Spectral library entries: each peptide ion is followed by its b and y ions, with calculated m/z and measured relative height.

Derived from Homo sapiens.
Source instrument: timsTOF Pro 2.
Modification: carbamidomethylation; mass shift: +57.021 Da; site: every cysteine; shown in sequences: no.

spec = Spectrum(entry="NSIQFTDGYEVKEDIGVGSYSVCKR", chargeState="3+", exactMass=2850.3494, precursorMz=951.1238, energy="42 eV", MZ=[202.082,443.225,556.779,590.293,613.322,649.345,670.835,799.404,812.408,956.462,1023.502,1081.015,1112.552,1131.539,1205.073,1269.103,1696.869], h=[0.337,0.541,1.000,0.112,0.449,0.439,0.990,0.714,0.633,0.469,0.347,0.112,0.122,0.582,0.275,0.408,0.388], label=["b2","b4","y10++","b5","y11++","y5","y12++","y14++","y6","y8","y18++","y19++","y10","y20++","y21++","y22++","y15"])

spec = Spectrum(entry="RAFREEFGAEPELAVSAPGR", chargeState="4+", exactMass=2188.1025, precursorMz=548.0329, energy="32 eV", MZ=[329.188,329.193,395.204,400.230,487.262,497.249,532.767,586.331,597.289,627.328,645.815,657.368,710.336,766.878,770.452,789.400,1193.570], h=[0.359,0.243,0.447,0.563,0.718,0.097,0.243,0.650,1.000,0.097,0.272,0.194,0.757,0.815,0.602,0.466,0.272], label=["y7++","y3","b6++","y4","y5","b8++","b9++","y6","b10++","y13++","b11++","y7","b12++","b13++","y8","b6","b10"])

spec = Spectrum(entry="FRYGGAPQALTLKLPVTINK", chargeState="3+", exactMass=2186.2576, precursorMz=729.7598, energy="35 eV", MZ=[261.156,375.190,439.219,474.738,475.287,531.280,563.863,581.804,638.346,652.320,671.409,758.935,784.493,807.462,877.432,907.520,912.588,948.469,1061.553,1126.719,1162.600,1239.803,1275.684,1516.863], h=[0.280,0.839,1.000,0.785,0.527,0.731,0.548,0.602,0.140,0.419,0.538,0.527,0.280,0.269,0.441,0.258,0.118,0.473,0.484,0.247,0.634,0.301,0.129,0.108], label=["y2","b7++","b8++","b9++","y4","b10++","y10++","b11++","b12++","b6","y6","b14++","y7","b15++","b8","b17++","y8","b9","b10","y10","b11","y11","b12","b14"])

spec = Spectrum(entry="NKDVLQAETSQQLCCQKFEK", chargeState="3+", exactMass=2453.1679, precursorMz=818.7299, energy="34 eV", MZ=[423.224,457.241,500.223,556.765,570.325,607.804,671.833,698.383,769.420,808.391,878.903,942.933,952.435,999.439,999.475,1106.522,1112.523,1240.581], h=[0.316,0.620,0.709,0.443,0.354,0.633,0.127,0.266,0.127,0.975,0.684,0.266,0.279,1.000,0.583,0.544,0.152,0.595], label=["y3","b4","y7++","y8++","b5","b11++","b12++","b6","b7","b14++","y14++","y15++","b16++","y7","y16++","y18++","y8","y9"])

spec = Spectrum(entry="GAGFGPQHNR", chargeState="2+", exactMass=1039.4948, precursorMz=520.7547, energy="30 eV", MZ=[186.087,289.162,426.221,554.279,651.332,708.354,855.422,912.443], h=[0.216,0.571,0.769,0.256,1.000,0.919,0.110,0.187], label=["b3","y2","y3","y4","y5","y6","y7","y8"])

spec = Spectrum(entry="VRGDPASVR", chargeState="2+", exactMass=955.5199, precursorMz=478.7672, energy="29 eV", MZ=[313.198,428.225,529.309,596.315,644.336,683.347,701.358,782.416], h=[0.100,0.464,1.000,0.127,0.118,0.418,0.391,0.573], label=["b3","b4","y5","b6","y6","b7","y7","b8"])

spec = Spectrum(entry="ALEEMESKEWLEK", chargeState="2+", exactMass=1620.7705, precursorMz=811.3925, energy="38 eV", MZ=[276.155,443.214,574.254,575.319,704.361,832.456,918.424,919.488,1048.531,1179.571,1233.546,1346.630], h=[0.385,0.128,0.987,0.128,0.539,1.000,0.282,0.192,0.436,0.167,0.333,0.282], label=["y2","b4","b5","y4","y5","y6","b8","y7","y8","y9","b10","b11"])

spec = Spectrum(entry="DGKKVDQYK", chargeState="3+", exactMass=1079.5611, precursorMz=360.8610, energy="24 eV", MZ=[310.176,429.246,528.314,553.262,643.341,652.330,771.400,780.425,934.463], h=[0.293,0.939,1.000,0.565,0.232,0.616,0.131,0.121,0.242], label=["y2","b4","b5","y4","b6","y5","b7","y6","b8"])

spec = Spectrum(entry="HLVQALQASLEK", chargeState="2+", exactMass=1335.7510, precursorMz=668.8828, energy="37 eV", MZ=[251.150,350.219,389.239,476.271,478.277,549.314,790.457,859.488,987.547,1086.615,1199.699], h=[0.744,0.308,0.167,1.000,0.744,0.141,0.128,0.449,0.423,0.308,0.256], label=["b2","b3","y3","y4","b4","b5","b7","y8","y9","y10","y11"])

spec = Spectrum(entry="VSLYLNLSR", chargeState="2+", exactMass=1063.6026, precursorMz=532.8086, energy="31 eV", MZ=[262.151,300.192,489.278,602.362,765.425,878.509,965.541], h=[0.568,0.212,0.452,1.000,0.137,0.568,0.253], label=["y2","b3","y4","y5","y6","y7","y8"])

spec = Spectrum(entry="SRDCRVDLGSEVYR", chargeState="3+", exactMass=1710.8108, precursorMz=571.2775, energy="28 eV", MZ=[359.167,445.201,566.293,573.770,638.291,653.325,675.299,677.333,687.825,710.347,734.846,769.357,823.431,938.458], h=[0.667,0.688,0.115,0.115,0.833,0.646,0.208,0.615,0.438,0.406,0.542,1.000,0.667,0.479], label=["b3","b7++","y4","b10++","b11++","y5","b5","y11++","b12++","y6","y12++","b13++","y7","y8"])

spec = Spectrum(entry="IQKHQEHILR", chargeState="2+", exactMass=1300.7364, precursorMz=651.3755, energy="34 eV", MZ=[288.203,370.245,401.287,538.346,635.362,667.389,764.405,795.447,932.506,1060.601], h=[0.771,0.314,0.400,1.000,0.457,0.800,0.314,0.814,0.900,0.857], label=["y2","b3","y3","y4","b5","y5","b6","y6","y7","y8"])